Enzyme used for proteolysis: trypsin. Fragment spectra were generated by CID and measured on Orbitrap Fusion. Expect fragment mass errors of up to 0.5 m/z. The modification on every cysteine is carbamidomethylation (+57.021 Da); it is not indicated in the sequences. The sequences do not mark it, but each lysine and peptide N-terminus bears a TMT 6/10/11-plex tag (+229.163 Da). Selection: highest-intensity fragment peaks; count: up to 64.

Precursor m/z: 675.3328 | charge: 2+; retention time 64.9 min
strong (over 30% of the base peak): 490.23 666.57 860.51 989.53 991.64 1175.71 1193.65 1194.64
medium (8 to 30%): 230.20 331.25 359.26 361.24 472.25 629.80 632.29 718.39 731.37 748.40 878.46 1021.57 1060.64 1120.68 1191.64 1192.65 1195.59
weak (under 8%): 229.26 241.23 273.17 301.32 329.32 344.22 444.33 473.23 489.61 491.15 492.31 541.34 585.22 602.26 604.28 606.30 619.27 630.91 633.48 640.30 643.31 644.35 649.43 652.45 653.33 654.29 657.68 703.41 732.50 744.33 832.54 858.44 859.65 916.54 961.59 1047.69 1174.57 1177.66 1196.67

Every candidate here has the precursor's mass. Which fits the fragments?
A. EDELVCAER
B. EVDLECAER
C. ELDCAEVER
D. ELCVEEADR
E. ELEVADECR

Chosen: D (ELCVEEADR).

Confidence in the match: firm, 99%
Fragment matches:
273.17  y2-NH3
331.25  a1
344.22  y3-NH3
359.26  b1
361.24  y3
444.33  a2
472.25  b2 or y4-H2O
490.23  y4
491.15  y4 13C
602.26  y5-NH3
604.28  a3
619.27  y5
632.29  b3
633.48  b3 13C
666.57  parent-H2O++
703.41  a4
718.39  y6
731.37  b4
732.50  b4 13C
832.54  a5
860.51  b5
878.46  y7
961.59  a6
989.53  b6
991.64  y8
1060.64  b7
1175.71  b8